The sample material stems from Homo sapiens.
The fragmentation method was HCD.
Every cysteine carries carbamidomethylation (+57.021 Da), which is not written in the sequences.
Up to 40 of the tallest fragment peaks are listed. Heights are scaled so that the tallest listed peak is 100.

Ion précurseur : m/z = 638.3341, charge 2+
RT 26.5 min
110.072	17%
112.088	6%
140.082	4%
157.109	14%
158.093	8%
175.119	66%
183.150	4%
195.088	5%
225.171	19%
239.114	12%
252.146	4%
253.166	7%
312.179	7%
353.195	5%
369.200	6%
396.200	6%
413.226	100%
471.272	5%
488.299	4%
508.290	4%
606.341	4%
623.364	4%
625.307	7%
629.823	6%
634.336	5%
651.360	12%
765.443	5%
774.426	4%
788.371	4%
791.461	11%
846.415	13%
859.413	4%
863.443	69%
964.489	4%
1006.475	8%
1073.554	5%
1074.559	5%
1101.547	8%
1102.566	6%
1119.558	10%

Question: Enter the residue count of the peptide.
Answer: Residue count: 10.

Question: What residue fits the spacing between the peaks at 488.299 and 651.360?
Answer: Measured gap 163.061 versus residue mass 163.063: a match to tyrosine (Y).

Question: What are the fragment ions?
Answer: 175.119 is y1 +R, 312.179 is y2 +H, 413.226 is y3 +T, 625.307 is y5 +PD, 788.371 is y6 +Y, 859.413 is y7 +A, 1006.475 is y8 +F, 1119.558 is y9 +L, 488.299 is b4, 651.360 is b5 +Y, 863.443 is b7 +PD, 964.489 is b8 +T, 1101.547 is b9 +H, 157.109 is y1-H2O, 158.093 is y1-NH3, 396.200 is y3-NH3, 253.166 is b2-NH3, 471.272 is b4-NH3, 634.336 is b5-NH3, 846.415 is b7-NH3, 623.364 is a5, 1073.554 is a9, 629.823 is prec-NH3^2, 239.114 is int. TH, 110.072 is imm. H, 112.088 is imm. R-NH3, 1074.559 is a9 M+1

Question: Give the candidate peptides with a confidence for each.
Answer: RLFAYPDTHR [near certain]

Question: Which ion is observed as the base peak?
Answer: m/z 413.226 = y3; the last 3 residues (THR), charge 1+.